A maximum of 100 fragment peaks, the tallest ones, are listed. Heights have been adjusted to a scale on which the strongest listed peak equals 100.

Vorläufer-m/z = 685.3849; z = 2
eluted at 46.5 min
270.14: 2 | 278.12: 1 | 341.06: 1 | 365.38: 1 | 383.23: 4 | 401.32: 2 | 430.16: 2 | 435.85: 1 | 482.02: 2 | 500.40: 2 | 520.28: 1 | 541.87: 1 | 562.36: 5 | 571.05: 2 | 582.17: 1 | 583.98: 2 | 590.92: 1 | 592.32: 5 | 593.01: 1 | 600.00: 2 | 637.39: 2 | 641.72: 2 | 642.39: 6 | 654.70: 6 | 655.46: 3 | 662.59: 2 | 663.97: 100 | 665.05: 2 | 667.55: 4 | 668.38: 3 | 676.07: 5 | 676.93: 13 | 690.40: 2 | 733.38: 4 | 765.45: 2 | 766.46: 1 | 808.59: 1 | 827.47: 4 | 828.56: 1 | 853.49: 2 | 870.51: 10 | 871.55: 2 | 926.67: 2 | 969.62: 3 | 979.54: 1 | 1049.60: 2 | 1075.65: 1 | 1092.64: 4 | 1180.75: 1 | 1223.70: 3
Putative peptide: SVTLVHK[Carbamyl]GNIMK (highly likely, 90%)
Mods: carbamylation on K7; Mass error: +0.4 ppm; Intensity explained: 18%; Backbone bonds with an ion: 7 of 11; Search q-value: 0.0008; Taxon: Bacillus subtilis; Order not fixed by the main ion series: S1-V2, T3-L4, G8-I10
Ion assignments: 383.23 = b4-H2O | 562.36 = y5 | 592.32 = y10++ | 637.39 = b6 | 733.38 = y6 | 870.51 = y7 | 871.55 = y7 isotope | 969.62 = y8 | 1092.64 = b10 | 1223.70 = b11

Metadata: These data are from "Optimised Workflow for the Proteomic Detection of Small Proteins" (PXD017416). This one is from Bacillus subtilis subsp. subtilis str. 168. It compares small protein enrichment on small-pore solid phase material, alternative proteases to trypsin (Lys-C, Arg-C, chymotrypsin) and a proteogenomic search database, and applies the protocol to cells grown under 14 conditions. Digestion of the proteins employed trypsin. Method used for fragmentation: CID. Fragments were measured at unit resolution, so match them within 0.5 m/z.